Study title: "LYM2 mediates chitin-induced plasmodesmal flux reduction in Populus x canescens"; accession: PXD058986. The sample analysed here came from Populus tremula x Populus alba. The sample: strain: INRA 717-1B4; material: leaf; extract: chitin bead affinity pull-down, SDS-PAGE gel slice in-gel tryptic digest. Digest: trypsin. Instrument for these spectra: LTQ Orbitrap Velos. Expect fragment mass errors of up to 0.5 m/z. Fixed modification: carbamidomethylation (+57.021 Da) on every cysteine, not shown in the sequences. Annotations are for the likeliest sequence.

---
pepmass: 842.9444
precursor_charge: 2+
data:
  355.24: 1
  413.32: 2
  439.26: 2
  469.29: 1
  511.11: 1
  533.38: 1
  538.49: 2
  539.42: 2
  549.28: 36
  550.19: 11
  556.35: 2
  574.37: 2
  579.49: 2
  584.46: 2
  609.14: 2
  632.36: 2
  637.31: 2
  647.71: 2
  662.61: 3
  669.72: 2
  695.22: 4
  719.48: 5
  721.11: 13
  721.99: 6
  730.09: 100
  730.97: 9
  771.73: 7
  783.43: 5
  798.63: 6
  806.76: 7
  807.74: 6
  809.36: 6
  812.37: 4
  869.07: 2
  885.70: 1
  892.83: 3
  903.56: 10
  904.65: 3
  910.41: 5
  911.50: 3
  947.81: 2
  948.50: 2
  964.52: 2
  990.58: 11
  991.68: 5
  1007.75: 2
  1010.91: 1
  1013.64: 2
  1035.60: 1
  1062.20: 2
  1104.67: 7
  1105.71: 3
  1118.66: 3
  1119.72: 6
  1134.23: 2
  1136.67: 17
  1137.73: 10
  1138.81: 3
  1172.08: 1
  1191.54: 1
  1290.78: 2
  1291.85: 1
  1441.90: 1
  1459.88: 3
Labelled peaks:
549.28  y4
662.61  y5 +I
719.48  y6 +G
903.56  y8 +PS
990.58  y9 +S
1104.67  y10 +N
1290.78  y11 +W
730.09  y13^2 +PA
1136.67  b11
721.11  y13-H2O^2
948.50  b9-H2O
1118.66  b11-H2O
1119.72  b11-NH3
550.19  y4 M+1
904.65  y8 M+1
991.68  y9 M+1
1105.71  y10 M+1
1137.73  b11 M+1
1291.85  y11 M+1
Top candidate: LLPAWNSPSGIPYNR [99%]
Formula: C78H117N21O21; Calculated monoisotopic mass: 1683.8733 Da; Share of listed intensity explained: 66%; Neutral mass: 1683.874 Da